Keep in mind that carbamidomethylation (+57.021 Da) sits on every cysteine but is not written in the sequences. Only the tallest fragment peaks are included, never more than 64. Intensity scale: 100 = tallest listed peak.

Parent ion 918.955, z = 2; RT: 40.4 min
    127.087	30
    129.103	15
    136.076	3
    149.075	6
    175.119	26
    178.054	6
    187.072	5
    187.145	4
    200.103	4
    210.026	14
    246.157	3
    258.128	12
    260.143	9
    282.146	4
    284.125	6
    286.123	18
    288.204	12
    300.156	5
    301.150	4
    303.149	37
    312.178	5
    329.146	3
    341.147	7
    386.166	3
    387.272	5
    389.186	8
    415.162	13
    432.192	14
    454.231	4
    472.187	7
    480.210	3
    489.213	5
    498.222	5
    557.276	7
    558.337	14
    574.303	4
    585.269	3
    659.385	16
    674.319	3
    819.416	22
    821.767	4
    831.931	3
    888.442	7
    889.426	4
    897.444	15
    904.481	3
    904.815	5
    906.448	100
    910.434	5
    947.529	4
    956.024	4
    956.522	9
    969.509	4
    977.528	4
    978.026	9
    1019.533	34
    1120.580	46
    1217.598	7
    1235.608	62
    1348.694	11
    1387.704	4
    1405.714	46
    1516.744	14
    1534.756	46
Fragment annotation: {"y1+ +R": 175.119, "y2+ +L": 288.204, "y3+ +V": 387.272, "y5+ +GN": 558.337, "y6+ +T": 659.385, "y7+ +C": 819.416, "y8+ +S": 906.448, "y9+ +I": 1019.533, "y10+ +T": 1120.580, "y11+ +D": 1235.608, "y12+ +L": 1348.694, "y13+ +G": 1405.714, "y14+ +E": 1534.756, "b2+ +MK(+43.01)": 303.149, "b3+ +E": 432.192, "b4+ +G": 489.213, "y8-H2O+": 888.442, "y8-NH3+": 889.426, "y11-H2O+": 1217.598, "y13-H2O+": 1387.704, "y14-H2O+": 1516.744, "b2-NH3+": 286.123, "b3-NH3+": 415.162, "b4-NH3+": 472.187, "b5-NH3+": 585.269, "precursor-NH3++": 910.434, "internal EG": 187.072, "internal EGL-H2O": 282.146, "internal EGL": 300.156, "internal K(+43.01)E": 301.150}
Candidate sequences:
1. MK(+43.01)EGLDTISCTGNVLR - 0.80
2. (+43.01)-MKEGLDTISCTGNVLR - 0.10
Organism: Candidatus Nitrospira
Neutral mass: 1835.895 Da

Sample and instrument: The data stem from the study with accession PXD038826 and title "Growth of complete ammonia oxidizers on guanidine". Sampled organism(s): Candidatus Nitrospira inopinata. The protease used was trypsin. The instrument was Q Exactive HF, and the fragmentation method was HCD.